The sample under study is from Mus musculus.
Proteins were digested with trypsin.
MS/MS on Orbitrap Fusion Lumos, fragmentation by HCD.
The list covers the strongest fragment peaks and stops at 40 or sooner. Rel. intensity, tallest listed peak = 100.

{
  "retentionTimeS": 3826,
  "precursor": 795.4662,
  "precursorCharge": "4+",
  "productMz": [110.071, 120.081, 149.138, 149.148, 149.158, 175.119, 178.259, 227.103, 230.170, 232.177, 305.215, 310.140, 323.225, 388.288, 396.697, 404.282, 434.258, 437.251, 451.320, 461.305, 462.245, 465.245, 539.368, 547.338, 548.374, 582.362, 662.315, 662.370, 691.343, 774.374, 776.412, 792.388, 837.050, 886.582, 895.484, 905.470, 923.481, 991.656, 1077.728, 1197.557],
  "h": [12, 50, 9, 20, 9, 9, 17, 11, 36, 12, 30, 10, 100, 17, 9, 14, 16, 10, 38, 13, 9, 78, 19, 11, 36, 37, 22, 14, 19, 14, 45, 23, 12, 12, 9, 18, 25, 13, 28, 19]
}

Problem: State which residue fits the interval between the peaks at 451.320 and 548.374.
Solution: The match is proline (P): gap 97.054, residue mass 97.053.

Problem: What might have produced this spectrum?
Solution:
- [+304.2071]-ELDNFC[+57.0215]NPIVYK[+304.2071]PK[+304.2071]PK[+304.2071], 99%

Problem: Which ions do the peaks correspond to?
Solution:
451.320	y1
548.374	y2
1077.728	y4
539.368	y4 2+
837.050	y6 2+
886.582	y7 2+
991.656	y9 2+
434.258	b1
547.338	b2
662.370	b3
776.412	b4
923.481	b5
1197.557	b7
905.470	b5-H2O
895.484	a5
120.081	imm(F)
305.215	intact tag